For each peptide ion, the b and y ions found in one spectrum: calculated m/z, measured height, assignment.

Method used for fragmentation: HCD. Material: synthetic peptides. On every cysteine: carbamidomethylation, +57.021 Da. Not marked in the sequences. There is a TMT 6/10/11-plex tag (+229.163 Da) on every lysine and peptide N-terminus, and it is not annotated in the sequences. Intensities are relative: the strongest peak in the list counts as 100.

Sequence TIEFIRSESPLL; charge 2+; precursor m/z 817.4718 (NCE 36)
132.102 4 y1
245.186 25 y2
331.218 100 b1
342.239 56 y3
429.271 14 y4
444.302 40 b2
495.303 38 b6(2+)
538.819 11 b7(2+)
573.345 73 b3
603.340 69 b8(2+)
646.856 42 b9(2+)
695.382 24 b10(2+)
720.413 78 b4
751.924 48 b11(2+)
801.446 16 y7
833.497 45 b5
914.531 11 y8
989.598 2 b6
1061.599 29 y9
1076.630 1 b7
1190.642 34 y10
1205.673 8 b8
1292.705 11 b9
1303.726 35 y11

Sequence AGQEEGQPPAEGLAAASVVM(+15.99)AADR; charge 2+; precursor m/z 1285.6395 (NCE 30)
175.119 20 y1
301.207 6 b1
358.229 3 b2
432.220 4 y4
486.287 5 b3
579.255 4 y5
615.330 10 b4
678.324 3 y6
744.373 16 b5
801.394 11 b6
821.417 6 y17(2+)
864.424 5 y8
929.453 100 b7
935.461 5 y9
1006.499 5 y10
1026.505 4 b8
1077.536 4 y11
1190.620 2 y12
1194.595 6 b10
1247.641 10 y13
1323.638 9 b11
1376.684 2 y14
1493.743 4 b13
1544.774 5 y16
1564.781 6 b14
1635.818 4 b15
1641.827 43 y17
1706.855 4 b16
1769.885 2 y18
1826.906 5 y19
1992.024 3 b19

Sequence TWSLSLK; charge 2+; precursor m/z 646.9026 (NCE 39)
331.218 100 b1
376.276 93 y1
489.360 34 y2
517.297 33 b2
576.392 69 y3
604.329 55 b3
689.476 27 y4
717.413 31 b4
776.508 44 y5
804.445 36 b5
917.529 11 b6
962.587 31 y6

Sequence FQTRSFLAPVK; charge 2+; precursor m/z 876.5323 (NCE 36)
376.276 100 y1
377.239 13 b1
475.344 5 y2
498.777 2 b6(2+)
505.297 15 b2
555.319 3 b7(2+)
572.397 96 y3
573.863 3 y8(2+)
590.837 10 b8(2+)
606.345 7 b3
624.387 6 y9(2+)
639.364 7 b9(2+)
643.434 33 y4
756.518 10 y5
762.446 18 b4
849.478 6 b5
903.586 7 y6
990.619 14 y7
996.546 6 b6
1109.630 15 b7
1180.668 31 b8
1247.767 4 y9
1277.720 3 b9
1375.826 5 y10
1376.789 19 b10

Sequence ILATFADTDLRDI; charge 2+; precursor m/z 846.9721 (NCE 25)
343.254 26 b1
403.230 6 y3
456.338 18 b2
516.314 100 y4
527.375 12 b3
628.423 9 b4
723.911 12 b11(2+)
732.389 32 y6
775.492 7 b5
781.425 25 b12(2+)
918.453 3 y8
961.556 26 b7
1166.569 8 y10
1177.630 38 b9
1237.606 7 y11
1290.714 2 b10
1350.690 8 y12

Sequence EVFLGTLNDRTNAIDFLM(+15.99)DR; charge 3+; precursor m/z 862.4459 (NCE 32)
175.119 100 y1
290.146 7 y2
359.213 50 b1
458.281 36 b2
605.350 21 b3
684.340 29 y11(2+)
687.883 14 b10(2+)
697.334 50 y5
718.434 21 b4
775.455 14 b5
812.361 7 y6
830.946 14 b13(2+)
876.503 14 b6
887.488 14 b14(2+)
945.002 71 b15(2+)
1018.536 7 b16(2+)
1218.657 14 b9